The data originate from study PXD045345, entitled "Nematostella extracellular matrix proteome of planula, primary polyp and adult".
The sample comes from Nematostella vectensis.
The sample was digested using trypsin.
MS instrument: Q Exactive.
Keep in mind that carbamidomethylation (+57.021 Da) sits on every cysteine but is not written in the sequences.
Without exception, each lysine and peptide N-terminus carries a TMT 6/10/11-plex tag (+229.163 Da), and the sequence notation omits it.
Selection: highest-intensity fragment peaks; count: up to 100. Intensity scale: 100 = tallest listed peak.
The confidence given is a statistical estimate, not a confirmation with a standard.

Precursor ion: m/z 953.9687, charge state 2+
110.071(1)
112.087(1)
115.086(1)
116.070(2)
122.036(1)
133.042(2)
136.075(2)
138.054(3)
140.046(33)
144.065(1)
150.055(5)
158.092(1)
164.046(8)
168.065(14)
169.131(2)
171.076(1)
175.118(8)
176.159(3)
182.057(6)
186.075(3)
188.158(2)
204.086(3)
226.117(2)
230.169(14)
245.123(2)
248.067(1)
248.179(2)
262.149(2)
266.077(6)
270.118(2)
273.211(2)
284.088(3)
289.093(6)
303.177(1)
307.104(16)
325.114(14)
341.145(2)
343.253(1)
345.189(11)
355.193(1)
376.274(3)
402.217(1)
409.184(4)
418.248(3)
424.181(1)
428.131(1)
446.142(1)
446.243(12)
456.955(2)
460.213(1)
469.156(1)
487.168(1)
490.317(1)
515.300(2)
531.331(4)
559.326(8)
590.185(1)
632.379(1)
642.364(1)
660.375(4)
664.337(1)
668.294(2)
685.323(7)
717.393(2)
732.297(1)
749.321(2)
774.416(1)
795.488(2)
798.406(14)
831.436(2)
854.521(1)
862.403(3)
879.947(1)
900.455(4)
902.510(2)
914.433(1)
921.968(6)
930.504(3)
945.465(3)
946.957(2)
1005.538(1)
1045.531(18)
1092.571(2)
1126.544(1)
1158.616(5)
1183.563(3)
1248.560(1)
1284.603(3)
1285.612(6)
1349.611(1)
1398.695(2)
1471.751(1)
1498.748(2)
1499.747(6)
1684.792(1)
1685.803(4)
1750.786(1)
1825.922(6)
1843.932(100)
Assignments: y1 at 175.118 | y2 at 262.149 | y3 at 409.184 | y6 at 749.321 | y7 at 862.403 | b2 at 446.243 | b3 at 559.326 | b4 at 660.375 | b5 at 717.393 | b6 at 774.416 | b7 at 831.436 | b8 at 930.504 | b9 at 1045.531 | b10 at 1158.616 | b13 at 1498.748 | y1-17 at 158.092 | y2-17 at 245.123 | y4-64 at 460.213 | y6-64 at 685.323 | y6-17 at 732.297 | y7-64 at 798.406 | y11-64 at 1126.544 | y12-64 at 1183.563 | y13-64 at 1284.603 | b4-18 at 642.364 | a2 at 418.248 | a3 at 531.331 | a4 at 632.379 | a8 at 902.510 | precursor-64^2 at 921.968 | imm R-17 at 112.087 | cleaved tag at 230.169
Peptide candidates:
#1 DTITGGGVDIPQDM(+15.99)SR, 0.99
Mods: oxidation on M14; Molecular formula: C75[13C]4H132N21[15N]O30S; Monoisotopic mass: 1905.9305 Da; Share of listed intensity explained: 30%; Bonds covered: 12 of 15; Protein match: MACPF domain-containing protein (NEMVEDRAFT_v1g196263, A7RF41); Position in protein: 578-593; Protein's organism: Nematostella vectensis; Residues the ladder does not order: D1-T2, P11-D13